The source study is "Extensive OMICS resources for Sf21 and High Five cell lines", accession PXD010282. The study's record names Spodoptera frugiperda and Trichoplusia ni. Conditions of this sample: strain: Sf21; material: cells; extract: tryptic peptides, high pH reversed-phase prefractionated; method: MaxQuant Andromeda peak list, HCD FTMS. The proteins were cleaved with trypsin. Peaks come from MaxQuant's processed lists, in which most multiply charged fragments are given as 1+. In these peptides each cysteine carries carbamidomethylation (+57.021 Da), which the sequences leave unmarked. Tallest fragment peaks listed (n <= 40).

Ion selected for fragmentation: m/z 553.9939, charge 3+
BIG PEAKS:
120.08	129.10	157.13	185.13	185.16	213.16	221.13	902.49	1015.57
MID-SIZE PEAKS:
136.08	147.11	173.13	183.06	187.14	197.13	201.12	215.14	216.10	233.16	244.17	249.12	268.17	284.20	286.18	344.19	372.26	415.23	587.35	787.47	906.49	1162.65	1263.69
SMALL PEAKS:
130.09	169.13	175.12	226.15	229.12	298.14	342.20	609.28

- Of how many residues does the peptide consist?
  A total of 15 residues.

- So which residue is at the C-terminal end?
  The residue is lysine (K).

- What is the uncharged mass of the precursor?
  Using (m/z − 1.00728) × 3, the mass is 1658.960 Da.

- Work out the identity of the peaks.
  a(2) 185.16, y(8) 902.49, immonium F 120.08, b(2) 213.16, y(9) 1015.57, y(1)-H2O 129.10, int LA-CO 157.13, int LA 185.13, int TF-CO 221.13, y(2) 244.17, y(7) 787.47, y(5) 587.35, int LT-CO 187.14, y(10) 1162.65, int SQK 344.19, int TF 249.12, y(11) 1263.69, int ALT-H2O 268.17, int ALT 286.18, int SI 201.12, int SI-CO 173.13, int LT 215.14, y(1) 147.11, int SQ 216.10, int LT-H2O 197.13, b(3) 284.20, y(3) 372.26, int ID 229.12, y(2)-H2O 226.15, y(1)-NH3 130.09

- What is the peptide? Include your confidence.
  VLALTFIDSISQKPK - very strong, 99%

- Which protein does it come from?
  Alpha-(1,6)-fucosyltransferase isoform X1 (LOC118267390, A0A9R0DN98, Spodoptera frugiperda), residues 295 to 309 (shared; other genes: 2).

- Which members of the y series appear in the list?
  y1, y2, y3, y5, y7, y8, y9, y10 and y11.

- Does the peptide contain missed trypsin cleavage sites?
  Missed sites: 0.

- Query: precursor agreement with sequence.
  The calculated m/z is 553.9942, so the error is -0.5 ppm.